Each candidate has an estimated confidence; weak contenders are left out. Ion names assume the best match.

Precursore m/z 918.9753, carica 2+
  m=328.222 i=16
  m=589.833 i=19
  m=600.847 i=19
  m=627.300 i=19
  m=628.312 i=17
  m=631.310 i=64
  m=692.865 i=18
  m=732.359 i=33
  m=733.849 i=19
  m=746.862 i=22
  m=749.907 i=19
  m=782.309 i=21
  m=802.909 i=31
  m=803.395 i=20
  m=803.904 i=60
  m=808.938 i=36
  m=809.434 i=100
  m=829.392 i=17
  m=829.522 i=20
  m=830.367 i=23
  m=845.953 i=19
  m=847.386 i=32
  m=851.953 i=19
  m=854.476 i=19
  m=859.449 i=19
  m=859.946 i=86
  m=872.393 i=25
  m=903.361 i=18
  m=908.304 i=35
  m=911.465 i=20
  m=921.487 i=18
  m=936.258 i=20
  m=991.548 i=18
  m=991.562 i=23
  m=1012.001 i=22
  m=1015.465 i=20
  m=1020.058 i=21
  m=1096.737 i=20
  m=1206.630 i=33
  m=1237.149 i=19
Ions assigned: 1206.630 [y11] | 808.938 [y15^2+] | 631.310 [b6] | 732.359 [b7 +T] | 847.386 [b8 +D] | 1015.465 [b10 +PA] | 802.909 [b15^2+] | 859.449 [b16^2+ +L] | 328.222 [y3-18] | 627.300 [internal PEALTD]
Sequences that fit:
1. GYPEALTDPAYKGQILT - probable
Molecular formula: C84H129N19O27 | Mass error: +3.0 ppm | Matched intensity: 28% | Taxon: Mus musculus | Measured neutral mass: 1835.936 Da | Order not fixed by the main ion series: G1-Y2, P3-L6, P9-A10, Y11-I15

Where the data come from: Sample origin: Mus musculus. Recorded for this sample: material: liver; extract: endogenous peptide extract. Measurement was carried out with no protease digestion. Measurements were performed with timsTOF HT as the instrument.